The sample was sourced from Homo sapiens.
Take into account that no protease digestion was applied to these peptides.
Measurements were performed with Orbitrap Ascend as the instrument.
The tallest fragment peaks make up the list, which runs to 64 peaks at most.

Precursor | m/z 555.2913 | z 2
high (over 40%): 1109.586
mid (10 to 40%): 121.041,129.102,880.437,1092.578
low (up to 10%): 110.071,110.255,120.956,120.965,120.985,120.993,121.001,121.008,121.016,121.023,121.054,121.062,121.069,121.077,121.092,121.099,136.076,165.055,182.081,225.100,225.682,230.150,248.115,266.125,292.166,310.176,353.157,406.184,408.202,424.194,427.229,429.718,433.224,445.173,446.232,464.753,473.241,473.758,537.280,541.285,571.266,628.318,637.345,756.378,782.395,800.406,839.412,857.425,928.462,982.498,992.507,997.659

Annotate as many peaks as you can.
182.081 y1, 310.176 y2, 473.241 y3, 880.437 y7, 230.150 b2, 637.345 b6, 800.406 b7, 464.753 b8++, 292.166 y2-H2O, 782.395 b7-H2O, 110.071 H immonium, 136.076 Y immonium

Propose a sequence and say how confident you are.
TKNGHVYKY [98%]